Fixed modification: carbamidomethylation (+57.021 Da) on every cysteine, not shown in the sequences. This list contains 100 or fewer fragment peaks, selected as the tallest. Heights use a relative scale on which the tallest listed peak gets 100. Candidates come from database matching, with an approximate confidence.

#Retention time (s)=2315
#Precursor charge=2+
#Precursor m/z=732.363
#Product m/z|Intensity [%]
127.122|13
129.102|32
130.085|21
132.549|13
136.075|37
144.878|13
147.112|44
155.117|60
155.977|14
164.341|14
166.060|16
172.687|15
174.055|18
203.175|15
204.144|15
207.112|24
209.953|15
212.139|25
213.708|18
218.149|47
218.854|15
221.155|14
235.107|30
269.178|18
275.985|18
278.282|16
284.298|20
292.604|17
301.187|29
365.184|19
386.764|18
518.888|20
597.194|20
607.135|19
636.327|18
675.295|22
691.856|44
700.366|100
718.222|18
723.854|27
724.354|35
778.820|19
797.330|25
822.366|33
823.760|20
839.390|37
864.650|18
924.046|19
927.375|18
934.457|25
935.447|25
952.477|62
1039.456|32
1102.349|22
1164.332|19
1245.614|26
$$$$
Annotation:
ion	m/z
y1 +K	147.112
y2 +A	218.149
y3 +M(ox)	365.184
b1 +(+26)-K	155.117
b2 +G	212.139
b7	839.390
b8 +L	952.477
y1-H2O	129.102
y1-NH3	130.085
y3-CH4SO	301.187
y11-CH4SO	1245.614
b6-NH3	675.295
b7-NH3	822.366
b8-H2O	934.457
b8-NH3	935.447
a1	127.122
parent-CH4SO++	700.366
parent-NH3++	723.854
imm(Y)	136.075
parent-NH3++ 13C	724.354
Likeliest peptide: (+26)-KGTSYEFLFM(ox)AK
ID confidence: likely
Measured neutral mass: 1462.711 Da

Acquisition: Sample species: Flavobacterium johnsoniae UW101. Proteins were cut into peptides with trypsin. Run on Orbitrap Fusion Lumos.